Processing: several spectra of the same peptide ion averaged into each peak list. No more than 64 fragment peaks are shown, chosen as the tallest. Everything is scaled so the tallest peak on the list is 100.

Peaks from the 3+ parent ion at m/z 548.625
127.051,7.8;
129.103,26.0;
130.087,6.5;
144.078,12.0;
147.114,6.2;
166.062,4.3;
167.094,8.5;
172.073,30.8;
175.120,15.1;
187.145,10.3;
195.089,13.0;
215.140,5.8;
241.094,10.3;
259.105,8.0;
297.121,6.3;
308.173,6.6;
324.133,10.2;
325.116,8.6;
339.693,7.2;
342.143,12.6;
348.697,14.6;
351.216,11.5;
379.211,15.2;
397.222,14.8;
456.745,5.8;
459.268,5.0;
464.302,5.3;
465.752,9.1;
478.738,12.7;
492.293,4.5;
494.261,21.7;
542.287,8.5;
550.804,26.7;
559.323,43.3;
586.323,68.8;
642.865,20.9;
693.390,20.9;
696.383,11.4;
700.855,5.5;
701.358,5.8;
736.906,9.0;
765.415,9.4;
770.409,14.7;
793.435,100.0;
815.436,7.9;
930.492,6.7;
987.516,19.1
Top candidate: NGSTIAIGHPHPSTVR
Estimated confidence: 99%
Mods: none; Calculated mass: 1642.8540 Da; Cleavages seen: 12 of 15
Marked peaks:
- a2, 144.08
- int GH-CO, 167.09
- b2, 172.07
- y1, 175.12
- int TI-CO, 187.15
- int GH, 195.09
- int TI, 215.14
- b3-H2O, 241.09
- b3, 259.11
- int IGH, 308.17
- y6-H2O^2, 339.69
- b4-H2O, 342.14
- y6^2, 348.70
- int AIGH, 379.21
- y7^2, 397.22
- y8-H2O^2, 456.75
- y8^2, 465.75
- y9^2, 494.26
- y10^2, 550.80
- y5, 559.32
- y11^2, 586.32
- y12^2, 642.87
- y13^2, 693.39
- y6, 696.38
- y14^2, 736.91
- y15^2, 765.42
- y7, 793.44
- y8, 930.49
- y9, 987.52

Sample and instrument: The sample comes from Escherichia coli. Fragmentation technique: HCD.